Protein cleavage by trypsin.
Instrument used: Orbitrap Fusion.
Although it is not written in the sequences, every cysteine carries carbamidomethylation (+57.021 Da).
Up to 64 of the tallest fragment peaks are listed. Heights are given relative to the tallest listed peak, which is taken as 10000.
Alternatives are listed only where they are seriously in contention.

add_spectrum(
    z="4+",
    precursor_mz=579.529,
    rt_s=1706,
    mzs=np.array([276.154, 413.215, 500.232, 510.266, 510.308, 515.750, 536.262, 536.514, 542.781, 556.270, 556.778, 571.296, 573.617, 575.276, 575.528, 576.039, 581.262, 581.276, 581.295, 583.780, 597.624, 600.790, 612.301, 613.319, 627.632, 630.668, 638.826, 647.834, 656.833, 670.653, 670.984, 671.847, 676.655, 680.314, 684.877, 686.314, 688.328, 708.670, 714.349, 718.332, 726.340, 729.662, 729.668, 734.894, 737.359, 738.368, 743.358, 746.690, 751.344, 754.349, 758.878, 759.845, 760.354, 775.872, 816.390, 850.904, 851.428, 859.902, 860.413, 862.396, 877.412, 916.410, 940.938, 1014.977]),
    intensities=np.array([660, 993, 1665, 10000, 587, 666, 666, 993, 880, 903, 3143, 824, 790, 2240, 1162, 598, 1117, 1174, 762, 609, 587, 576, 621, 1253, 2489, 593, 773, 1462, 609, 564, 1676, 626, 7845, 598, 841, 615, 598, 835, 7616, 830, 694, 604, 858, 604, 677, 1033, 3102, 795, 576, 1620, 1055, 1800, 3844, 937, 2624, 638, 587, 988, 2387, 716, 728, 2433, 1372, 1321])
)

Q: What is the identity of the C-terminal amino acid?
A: Lysine, i.e. K.

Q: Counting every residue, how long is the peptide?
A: Length: 19 residues.

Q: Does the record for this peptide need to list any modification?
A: Nope.

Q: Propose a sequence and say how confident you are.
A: SSLFNTDRIDHLYQDPHEK, very high, 99%

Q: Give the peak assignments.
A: 276.154 [y2 +EK]; 413.215 [y3 +H]; 510.266 [y4 +P]; 916.410 [y7 +YQD]; 583.780 [y9²⁺ +HL]; 940.938 [y15²⁺]; 627.632 [y15³⁺]; 676.655 [y16³⁺ +F]; 714.349 [y17³⁺ +L]; 743.358 [y18³⁺ +S]; 575.276 [b10²⁺]

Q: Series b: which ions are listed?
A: b10.

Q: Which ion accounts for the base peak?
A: Ion y4 is the peak at m/z 510.266: the last 4 residues (PHEK), charge 1+.